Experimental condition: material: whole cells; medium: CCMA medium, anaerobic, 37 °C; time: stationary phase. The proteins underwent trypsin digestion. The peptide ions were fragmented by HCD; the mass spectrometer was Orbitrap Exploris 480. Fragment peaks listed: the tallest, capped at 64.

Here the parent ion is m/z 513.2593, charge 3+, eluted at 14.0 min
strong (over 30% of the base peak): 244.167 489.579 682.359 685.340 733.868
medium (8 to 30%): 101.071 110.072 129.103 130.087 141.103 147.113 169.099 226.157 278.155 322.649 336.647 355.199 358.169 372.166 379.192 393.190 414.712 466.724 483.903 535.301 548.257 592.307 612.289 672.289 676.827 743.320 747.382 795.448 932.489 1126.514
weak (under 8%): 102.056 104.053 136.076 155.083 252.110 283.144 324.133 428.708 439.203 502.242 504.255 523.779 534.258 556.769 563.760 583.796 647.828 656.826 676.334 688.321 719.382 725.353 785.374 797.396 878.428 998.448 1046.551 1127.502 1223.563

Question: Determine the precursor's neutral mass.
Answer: A neutral mass of 1536.756 Da follows from (m/z − 1.00728) × 3.

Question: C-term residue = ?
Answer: Lysine, K.

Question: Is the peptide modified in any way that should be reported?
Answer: No, nothing to report.

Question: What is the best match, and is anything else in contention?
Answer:
  APGEHNHLFYQPK - 99%

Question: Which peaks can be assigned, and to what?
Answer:
ion	m/z
y1	147.113
y2	244.167
y5	682.359
y6	795.448
y7	932.489
y8	1046.551
y8 2+	523.779
y9 2+	592.307
y10 2+	656.826
y11 2+	685.340
y12 2+	733.868
y12 3+	489.579
b2	169.099
b7	743.320
b7 2+	372.166
b8 2+	428.708
b9 2+	502.242
y1-H2O	129.103
y1-NH3	130.087
y2-H2O	226.157
y3-NH3	355.199
y9-NH3 2+	583.796
y10-H2O 2+	647.828
y11-H2O 2+	676.334
y11-NH3 2+	676.827
y12-NH3 2+	725.353
a2	141.103
internal PG	155.083
internal HN	252.110
internal GEH	324.133
internal FYQ	439.203
internal PGEHNH	672.289
Q immonium	101.071
E immonium	102.056
H immonium	110.072
Y immonium	136.076